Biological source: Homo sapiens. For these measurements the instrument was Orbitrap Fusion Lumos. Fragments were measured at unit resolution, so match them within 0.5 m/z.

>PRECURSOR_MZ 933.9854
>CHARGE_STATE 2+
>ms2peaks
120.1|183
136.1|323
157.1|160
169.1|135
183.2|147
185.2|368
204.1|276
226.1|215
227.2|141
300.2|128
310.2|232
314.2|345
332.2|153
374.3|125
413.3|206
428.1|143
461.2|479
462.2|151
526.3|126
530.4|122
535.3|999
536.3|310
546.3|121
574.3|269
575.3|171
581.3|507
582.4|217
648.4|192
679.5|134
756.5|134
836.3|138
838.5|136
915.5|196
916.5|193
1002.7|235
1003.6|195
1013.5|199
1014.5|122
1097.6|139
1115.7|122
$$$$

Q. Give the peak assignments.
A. 310.2: y2+ +YK | 535.3: y4+ +PQ | 648.4: y5+ +L | 185.2: b2+ +LA | 314.2: b3+ +E | 413.3: b4+ +V | 526.3: b5+ +L | 1002.7: y9-H3PO4+ | 1115.7: y10-H3PO4+ | 157.1: a2+ | 136.1: Y immonium | 536.3: y4+ isotope

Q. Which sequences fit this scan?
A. LAEVLQLGS(ph)DILPQYK
Confidence in the match: near certain

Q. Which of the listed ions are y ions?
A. y2, y4 and y5.

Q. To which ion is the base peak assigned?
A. Ion y4+ is the peak at m/z 535.3: the last 4 residues (PQYK), charge 1+.

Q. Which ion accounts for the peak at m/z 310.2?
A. The peak at m/z 310.2 belongs to y2+, i.e. the last 2 residues (YK), charge 1+.

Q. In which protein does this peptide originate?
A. Voltage-gated delayed rectifier potassium channel KCNH1 (KCNH1, O95259), residues 184 to 199; the same sequence is also encoded elsewhere (other genes: 1).